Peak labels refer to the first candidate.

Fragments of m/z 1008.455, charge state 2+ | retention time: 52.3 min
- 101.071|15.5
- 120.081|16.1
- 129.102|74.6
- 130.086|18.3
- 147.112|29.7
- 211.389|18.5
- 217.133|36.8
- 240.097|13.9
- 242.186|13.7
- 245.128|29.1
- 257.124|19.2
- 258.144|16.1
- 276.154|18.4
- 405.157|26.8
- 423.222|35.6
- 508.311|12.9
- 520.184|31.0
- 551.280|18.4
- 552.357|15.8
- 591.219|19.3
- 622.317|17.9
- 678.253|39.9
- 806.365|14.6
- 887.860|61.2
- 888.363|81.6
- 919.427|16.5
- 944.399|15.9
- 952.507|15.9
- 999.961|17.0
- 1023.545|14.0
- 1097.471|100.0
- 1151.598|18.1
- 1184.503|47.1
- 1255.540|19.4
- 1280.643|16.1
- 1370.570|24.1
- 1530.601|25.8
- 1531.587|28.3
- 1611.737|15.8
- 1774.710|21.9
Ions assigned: 101.071 Imm-Q, 120.081 Imm-F, 129.102 y1-H2O, 130.086 y1-NH3, 147.112 y1, 217.133 PF-CO internal, 242.186 b2, 245.128 PF internal, 258.144 y2-H2O, 276.154 y2, 405.157 PFC[Carbamidomethyl] internal, 423.222 y3, 520.184 PFC[Carbamidomethyl]D internal, 551.280 y4, 591.219 PFC[Carbamidomethyl]DA internal, 622.317 y5, 678.253 PFC[Carbamidomethyl]DAS internal, 887.860 y15 2+, 888.363 y15 2+ 13C, 919.427 b8, 944.399 y16 2+, 1097.471 y9, 1184.503 y10, 1255.540 y11, 1370.570 y12, 1530.601 y13, 1774.710 y15
Shortlist:
1. KLPFC[Carbamidomethyl]DASPC[Carbamidomethyl]SMAQFEK (99%)
Modified residues: carbamidomethylation on C5 and carbamidomethylation on C10
Chemical formula: C87H134N22O27S3
Theoretical neutral mass: 2014.8951 Da
Share of listed intensity explained: 80%
Measured neutral mass: 2014.895 Da
Residues whose order the peaks leave open: P3-F4, P9-M12

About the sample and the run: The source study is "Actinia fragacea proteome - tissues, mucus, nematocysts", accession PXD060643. The material is from Actinia fragacea. Recorded for this sample: material: nematocysts; extract: SDT buffer protein extract, trypsin digest. Protein digestion was performed with trypsin. The peptides were measured on Q Exactive HF.